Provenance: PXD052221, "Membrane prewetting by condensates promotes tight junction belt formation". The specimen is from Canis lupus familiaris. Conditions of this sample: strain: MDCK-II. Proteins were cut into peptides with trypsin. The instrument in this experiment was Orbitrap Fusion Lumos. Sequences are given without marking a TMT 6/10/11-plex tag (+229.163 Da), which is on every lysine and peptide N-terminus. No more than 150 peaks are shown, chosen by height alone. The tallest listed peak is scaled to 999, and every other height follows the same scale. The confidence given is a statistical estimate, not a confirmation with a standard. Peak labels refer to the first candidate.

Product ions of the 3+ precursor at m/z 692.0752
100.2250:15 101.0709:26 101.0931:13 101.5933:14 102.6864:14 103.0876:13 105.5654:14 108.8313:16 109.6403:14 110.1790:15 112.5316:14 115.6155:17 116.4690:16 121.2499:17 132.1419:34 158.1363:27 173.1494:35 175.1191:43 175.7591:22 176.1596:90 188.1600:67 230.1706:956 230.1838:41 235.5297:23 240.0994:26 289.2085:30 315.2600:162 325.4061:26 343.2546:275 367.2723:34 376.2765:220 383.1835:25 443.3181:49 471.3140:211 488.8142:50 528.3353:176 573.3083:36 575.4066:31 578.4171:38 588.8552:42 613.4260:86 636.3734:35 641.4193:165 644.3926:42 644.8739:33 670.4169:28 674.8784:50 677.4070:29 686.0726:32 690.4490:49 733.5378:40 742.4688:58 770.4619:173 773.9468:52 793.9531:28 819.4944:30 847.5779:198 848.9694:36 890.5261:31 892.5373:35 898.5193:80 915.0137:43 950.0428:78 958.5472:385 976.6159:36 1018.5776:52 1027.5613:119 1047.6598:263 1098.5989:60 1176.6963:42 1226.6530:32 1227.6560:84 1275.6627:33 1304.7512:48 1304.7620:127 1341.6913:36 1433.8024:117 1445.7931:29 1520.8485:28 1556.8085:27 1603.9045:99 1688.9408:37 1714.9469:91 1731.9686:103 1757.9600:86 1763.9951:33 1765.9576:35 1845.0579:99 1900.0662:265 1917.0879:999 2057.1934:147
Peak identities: 101.0709: imm. Q, 230.1706: intact tag, 315.2600: a1+, 343.2546: b1+, 367.2723: y2++, 376.2765: y1+, 443.3181: a2+, 471.3140: b2+, 488.8142: y4++, 528.3353: b3+, 588.8552: y6++, 613.4260: a4+, 641.4193: b4+, 686.0726: prec-H2O+++, 733.5378: y2+, 742.4688: a5+, 770.4619: b5+, 773.9468: y9++, 793.9531: y10-NH3++, 847.5779: y3+, 898.5193: b6+, 976.6159: y4+, 1027.5613: b7+, 1047.6598: y5+, 1098.5989: b8+, 1176.6963: y6+, 1227.6560: b9+, 1304.7620: y7+, 1341.6913: b10+, 1433.8024: y8+, 1603.9045: y10+, 1714.9469: y11-NH3+, 1731.9686: y11+
Best match: LQGLEQEAENKK
P(correct): 99%
Monoisotopic mass: 2073.2039 Da
Mass error: -0.0 ppm
Matched intensity: 54%
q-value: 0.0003
Measured neutral mass: 2073.204 Da
Order taken from the database: none